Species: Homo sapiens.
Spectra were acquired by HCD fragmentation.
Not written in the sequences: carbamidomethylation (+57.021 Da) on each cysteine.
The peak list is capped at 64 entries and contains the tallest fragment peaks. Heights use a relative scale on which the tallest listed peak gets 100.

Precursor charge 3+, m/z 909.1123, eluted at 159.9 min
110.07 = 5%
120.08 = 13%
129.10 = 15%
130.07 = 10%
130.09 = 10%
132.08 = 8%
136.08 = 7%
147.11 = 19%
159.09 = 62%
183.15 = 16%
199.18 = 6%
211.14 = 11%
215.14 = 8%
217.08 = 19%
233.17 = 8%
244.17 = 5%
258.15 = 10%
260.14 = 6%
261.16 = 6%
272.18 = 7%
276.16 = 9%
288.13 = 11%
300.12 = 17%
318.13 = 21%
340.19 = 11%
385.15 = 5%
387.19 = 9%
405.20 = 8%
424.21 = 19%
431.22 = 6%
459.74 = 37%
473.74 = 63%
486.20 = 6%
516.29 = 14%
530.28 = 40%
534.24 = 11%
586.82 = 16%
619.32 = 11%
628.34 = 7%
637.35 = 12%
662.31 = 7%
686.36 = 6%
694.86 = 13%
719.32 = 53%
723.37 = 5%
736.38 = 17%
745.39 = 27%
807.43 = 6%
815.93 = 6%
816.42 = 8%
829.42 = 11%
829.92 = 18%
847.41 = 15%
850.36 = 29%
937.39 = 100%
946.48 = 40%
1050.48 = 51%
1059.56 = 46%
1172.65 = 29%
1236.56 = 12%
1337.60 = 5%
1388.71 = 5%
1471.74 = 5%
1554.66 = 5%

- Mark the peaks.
  147.11 = y1, 276.16 = y2, 405.20 = y3, 534.24 = y4, 719.32 = y6, 850.36 = y7, 937.39 = y8, 1050.48 = y9, 1236.56 = y10, 1337.60 = y11, 211.14 = b2, 340.19 = b3, 619.32 = b6, 847.41 = b9, 424.21 = b9++, 946.48 = b10, 473.74 = b10++, 1059.56 = b11, 530.28 = b11++, 1172.65 = b12, 586.82 = b12++, 637.35 = b13++, 1388.71 = b14, 694.86 = b14++, 745.39 = b15++, 129.10 = y1-H2O, 130.09 = y1-NH3, 258.15 = y2-H2O, 387.19 = y3-H2O, 628.34 = b13-H2O++, 686.36 = b14-NH3++, 736.38 = b15-H2O++, 829.42 = b16-H2O++, 183.15 = a2, 215.14 = IT internal, 217.08 = TD internal, 260.14 = TW-CO internal, 288.13 = TW internal, 300.12 = TDT-H2O internal, 318.13 = TDT internal, 431.22 = ITDT internal, 110.07 = immonium H, 159.09 = immonium W, 829.92 = b16-H2O++ M+1

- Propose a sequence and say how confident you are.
  PLEAAHGGNVLITDTWISMGQEEEK
Chance of being right: 99%